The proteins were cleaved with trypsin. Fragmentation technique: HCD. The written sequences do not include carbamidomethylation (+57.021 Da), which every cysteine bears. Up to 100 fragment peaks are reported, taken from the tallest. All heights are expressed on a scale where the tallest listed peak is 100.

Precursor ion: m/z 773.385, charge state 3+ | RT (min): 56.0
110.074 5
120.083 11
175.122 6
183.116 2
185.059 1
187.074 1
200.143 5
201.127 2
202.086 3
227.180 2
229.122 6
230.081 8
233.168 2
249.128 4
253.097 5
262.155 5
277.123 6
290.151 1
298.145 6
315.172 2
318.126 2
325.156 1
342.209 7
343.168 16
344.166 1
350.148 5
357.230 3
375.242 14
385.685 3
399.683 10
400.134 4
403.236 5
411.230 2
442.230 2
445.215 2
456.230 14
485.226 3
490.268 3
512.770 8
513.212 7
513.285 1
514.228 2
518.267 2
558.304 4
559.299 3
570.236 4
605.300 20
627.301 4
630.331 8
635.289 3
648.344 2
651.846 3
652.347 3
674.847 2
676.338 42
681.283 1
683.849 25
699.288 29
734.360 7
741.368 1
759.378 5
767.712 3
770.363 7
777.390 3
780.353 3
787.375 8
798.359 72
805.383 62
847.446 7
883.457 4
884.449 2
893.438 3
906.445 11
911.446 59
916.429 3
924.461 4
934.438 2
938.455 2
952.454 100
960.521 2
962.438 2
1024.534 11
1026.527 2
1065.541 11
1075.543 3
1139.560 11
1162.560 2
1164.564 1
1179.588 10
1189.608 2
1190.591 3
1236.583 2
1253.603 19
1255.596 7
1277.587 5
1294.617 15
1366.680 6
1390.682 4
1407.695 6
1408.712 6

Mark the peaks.
175.12 y1, 262.16 y2, 375.24 y3, 490.27 y4, 253.10 b2, 400.13 b3, 570.24 b5, 699.29 b6, 350.15 b6++, 798.36 b7, 399.68 b7++, 911.45 b8, 456.23 b8++, 512.77 b9++, 1139.56 b10, 1253.60 b11, 627.30 b11++, 1366.68 b12, 683.85 b12++, 357.23 y3-H2O, 559.30 y5-H2O, 1024.53 y18-H2O++, 635.29 b6-CH4SO, 681.28 b6-H2O, 734.36 b7-CH4SO, 780.35 b7-H2O, 847.45 b8-CH4SO, 893.44 b8-H2O, 1189.61 b11-CH4SO, 1236.58 b11-NH3, 674.85 b12-H2O++, 906.45 b16-NH3++, 770.36 a7, 767.71 precursor-NH3+++, 183.12 internal LS-H2O, 187.07 internal GE, 201.13 internal LS, 202.09 internal DN-CO, 227.18 internal IL, 229.12 internal EV, 230.08 internal DN, 249.13 internal FE-CO, 277.12 internal FE, 342.21 internal EVI, 343.17 internal LDN, 110.07 immonium H, 120.08 immonium F

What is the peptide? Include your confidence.
HDM[Oxidation]IGEVILDNLFEVSDLSR - high

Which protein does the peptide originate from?
Synaptotagmin-10 (SYT10, Q6XYQ8), residues 327 to 346.

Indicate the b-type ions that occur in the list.
b2, b3, b5, b6, b7, b8, b9, b10, b11 and b12.

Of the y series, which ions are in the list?
y1, y2, y3 and y4.

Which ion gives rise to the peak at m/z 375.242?
m/z 375.242, ion y3, the last 3 residues (LSR), charge 1+.